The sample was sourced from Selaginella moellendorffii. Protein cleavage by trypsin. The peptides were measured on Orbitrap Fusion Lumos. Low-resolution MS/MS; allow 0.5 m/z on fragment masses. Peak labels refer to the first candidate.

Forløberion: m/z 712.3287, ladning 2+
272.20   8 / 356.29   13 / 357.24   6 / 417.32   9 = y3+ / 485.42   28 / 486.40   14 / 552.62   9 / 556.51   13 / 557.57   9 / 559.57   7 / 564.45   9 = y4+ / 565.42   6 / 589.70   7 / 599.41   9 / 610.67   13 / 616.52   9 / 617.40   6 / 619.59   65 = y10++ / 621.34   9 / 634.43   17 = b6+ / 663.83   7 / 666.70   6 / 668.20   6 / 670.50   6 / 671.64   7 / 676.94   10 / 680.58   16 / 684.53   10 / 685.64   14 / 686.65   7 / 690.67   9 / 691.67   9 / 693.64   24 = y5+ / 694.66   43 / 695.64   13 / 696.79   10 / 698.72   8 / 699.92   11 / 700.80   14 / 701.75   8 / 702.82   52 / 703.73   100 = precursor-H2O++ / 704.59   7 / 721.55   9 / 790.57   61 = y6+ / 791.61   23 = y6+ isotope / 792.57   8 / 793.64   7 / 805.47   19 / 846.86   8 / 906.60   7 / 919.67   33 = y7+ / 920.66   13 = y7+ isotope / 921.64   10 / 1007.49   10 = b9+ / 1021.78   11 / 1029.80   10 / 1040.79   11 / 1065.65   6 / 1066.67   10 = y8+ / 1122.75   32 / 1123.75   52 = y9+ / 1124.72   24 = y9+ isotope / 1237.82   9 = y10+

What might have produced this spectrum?
SVNGM[Oxidation]EPEFLER - firm, 99%

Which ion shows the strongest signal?
m/z 703.73 is assigned as precursor-H2O++, that is, the whole peptide after loss of water.

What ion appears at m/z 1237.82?
Ion: y10+. m/z: 1237.82. Corresponds to the last 10 residues (NGMEPEFLER), charge 1+.

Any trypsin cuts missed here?
Missed cleavages: none.

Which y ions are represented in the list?
y3, y4, y5, y6, y7, y8, y9 and y10.